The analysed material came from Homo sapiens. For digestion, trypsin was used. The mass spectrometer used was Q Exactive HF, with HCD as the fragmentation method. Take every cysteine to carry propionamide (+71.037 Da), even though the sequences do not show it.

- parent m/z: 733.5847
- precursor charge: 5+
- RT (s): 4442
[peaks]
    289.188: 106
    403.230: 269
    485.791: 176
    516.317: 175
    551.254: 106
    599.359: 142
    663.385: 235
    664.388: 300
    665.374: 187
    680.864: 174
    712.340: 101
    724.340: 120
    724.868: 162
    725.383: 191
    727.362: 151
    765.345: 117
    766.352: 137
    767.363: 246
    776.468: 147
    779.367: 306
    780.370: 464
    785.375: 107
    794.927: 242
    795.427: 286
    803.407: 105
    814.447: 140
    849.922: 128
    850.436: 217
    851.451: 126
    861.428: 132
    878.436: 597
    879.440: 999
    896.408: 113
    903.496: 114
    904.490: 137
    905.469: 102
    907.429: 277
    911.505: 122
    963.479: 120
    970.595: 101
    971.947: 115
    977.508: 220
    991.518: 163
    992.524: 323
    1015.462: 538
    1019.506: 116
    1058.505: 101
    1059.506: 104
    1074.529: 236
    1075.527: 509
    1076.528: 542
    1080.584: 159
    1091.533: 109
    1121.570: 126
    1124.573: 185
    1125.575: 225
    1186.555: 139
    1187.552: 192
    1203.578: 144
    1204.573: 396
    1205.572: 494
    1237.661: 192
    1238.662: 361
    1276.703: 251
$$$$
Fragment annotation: {"b7-H2O": 785.375, "y15^2+": 794.927, "y15^2+ iso1": 795.427, "b7": 803.407, "y16-NH3^2+": 850.436, "y20-H2O^2+": 1074.529, "b10-H2O": 1076.528, "y10": 1080.584, "y12": 1276.703}
Call: YEPIQATPPPPPLPSQYAQPSQPVTSASLHIHSK
How sure: 60%
Observed mass: 3662.887 Da